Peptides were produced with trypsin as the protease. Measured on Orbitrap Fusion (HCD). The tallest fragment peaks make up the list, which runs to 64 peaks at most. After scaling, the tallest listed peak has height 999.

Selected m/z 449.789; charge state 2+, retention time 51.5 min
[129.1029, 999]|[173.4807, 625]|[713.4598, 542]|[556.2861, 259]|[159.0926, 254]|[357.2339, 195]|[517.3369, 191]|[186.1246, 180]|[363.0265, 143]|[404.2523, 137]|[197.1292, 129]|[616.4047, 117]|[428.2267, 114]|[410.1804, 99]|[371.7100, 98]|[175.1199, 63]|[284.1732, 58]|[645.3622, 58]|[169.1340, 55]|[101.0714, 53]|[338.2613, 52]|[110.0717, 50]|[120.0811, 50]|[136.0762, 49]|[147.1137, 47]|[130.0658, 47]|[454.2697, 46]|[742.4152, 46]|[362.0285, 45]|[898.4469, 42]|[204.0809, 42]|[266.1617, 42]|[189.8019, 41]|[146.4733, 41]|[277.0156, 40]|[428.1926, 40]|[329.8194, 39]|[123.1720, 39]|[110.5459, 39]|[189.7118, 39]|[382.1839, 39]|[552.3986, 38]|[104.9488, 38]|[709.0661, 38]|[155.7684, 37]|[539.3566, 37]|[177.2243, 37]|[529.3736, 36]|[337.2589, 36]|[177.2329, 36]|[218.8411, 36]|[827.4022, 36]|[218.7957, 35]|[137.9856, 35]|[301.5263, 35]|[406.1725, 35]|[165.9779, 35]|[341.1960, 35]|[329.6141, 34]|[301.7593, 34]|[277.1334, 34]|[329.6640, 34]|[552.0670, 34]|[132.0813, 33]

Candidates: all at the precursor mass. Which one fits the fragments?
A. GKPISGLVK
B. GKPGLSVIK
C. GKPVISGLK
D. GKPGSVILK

Pick C, GKPVISGLK.

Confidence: 0.99
Peak assignments: 129.10: y(1)-H2O; 713.46: y(7); 357.23: y(7) 2+; 517.34: y(5); 186.12: b(2); 404.25: y(4); 616.40: y(6); 147.11: y(1); 454.27: internal PVISG